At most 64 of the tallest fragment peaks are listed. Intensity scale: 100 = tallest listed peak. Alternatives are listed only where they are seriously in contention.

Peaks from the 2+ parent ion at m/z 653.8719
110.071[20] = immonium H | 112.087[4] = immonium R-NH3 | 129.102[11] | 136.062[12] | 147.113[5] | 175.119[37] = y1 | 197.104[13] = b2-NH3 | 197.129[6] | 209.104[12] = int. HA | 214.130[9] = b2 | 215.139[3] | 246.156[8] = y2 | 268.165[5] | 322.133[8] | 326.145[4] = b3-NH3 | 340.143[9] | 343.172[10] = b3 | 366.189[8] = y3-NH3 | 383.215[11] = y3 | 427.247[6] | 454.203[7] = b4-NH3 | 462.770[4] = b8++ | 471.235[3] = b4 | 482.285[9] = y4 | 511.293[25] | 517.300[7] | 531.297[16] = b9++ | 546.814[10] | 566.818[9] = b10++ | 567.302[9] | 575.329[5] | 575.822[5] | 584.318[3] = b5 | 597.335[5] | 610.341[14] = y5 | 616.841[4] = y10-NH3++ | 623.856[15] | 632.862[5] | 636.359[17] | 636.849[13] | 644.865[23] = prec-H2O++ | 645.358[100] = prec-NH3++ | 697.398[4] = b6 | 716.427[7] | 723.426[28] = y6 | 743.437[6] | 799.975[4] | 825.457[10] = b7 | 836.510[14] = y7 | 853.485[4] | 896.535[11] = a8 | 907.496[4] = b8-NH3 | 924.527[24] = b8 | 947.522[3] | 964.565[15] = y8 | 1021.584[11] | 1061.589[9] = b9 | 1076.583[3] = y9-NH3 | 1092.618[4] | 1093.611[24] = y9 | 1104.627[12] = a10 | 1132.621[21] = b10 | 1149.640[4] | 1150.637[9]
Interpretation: GREQILQVHAR (99%)
Formula: C55H95N21O16; Intensity explained: 68%; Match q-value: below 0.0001; Source protein: ATP-dependent zinc metalloprotease FtsH (ftsH, B2UMY1); Measured neutral mass: 1305.729 Da; Order not fixed by the main ion series: G1-R2

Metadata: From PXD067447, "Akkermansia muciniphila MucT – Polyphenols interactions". Origin (species): Akkermansia muciniphila ATCC BAA-835. Sample conditions: strain: MucT (ATCC BAA-835); material: cells; medium: basal medium; treatment: vehicle control; time: 21 h. Proteolytic enzyme: trypsin. The peptide ions were fragmented by HCD; the mass spectrometer was Orbitrap Exploris 480.